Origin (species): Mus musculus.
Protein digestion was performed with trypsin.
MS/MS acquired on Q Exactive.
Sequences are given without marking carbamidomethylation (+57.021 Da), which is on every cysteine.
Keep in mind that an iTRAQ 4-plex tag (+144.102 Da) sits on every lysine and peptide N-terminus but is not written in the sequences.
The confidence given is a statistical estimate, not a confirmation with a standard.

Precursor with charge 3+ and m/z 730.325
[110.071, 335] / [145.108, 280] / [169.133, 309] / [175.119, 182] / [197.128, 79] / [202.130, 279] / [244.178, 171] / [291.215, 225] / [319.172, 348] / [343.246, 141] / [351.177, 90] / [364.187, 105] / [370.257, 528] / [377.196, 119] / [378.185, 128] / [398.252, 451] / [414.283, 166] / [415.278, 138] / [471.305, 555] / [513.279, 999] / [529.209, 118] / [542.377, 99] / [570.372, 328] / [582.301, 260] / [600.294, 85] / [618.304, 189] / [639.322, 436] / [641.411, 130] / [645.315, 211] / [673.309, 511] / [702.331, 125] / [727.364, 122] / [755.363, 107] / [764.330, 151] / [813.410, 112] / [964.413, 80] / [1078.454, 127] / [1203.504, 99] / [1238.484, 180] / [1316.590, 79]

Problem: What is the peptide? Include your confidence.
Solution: MTPSGHPVCNAESWGDSGR
Confidence: confident, 99%
Other possibilities: -

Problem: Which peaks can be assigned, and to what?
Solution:
m/z 175.119: y1
m/z 319.172: y3
m/z 764.330: y7
m/z 964.413: y9
m/z 1078.454: y10
m/z 1238.484: y11
m/z 377.196: b2
m/z 618.304: b5
m/z 755.363: b6
m/z 378.185: b6++
m/z 600.294: b5-H2O
m/z 727.364: a6
m/z 110.071: imm(H)
m/z 145.108: cleaved tag

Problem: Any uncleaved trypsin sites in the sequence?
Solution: There are none.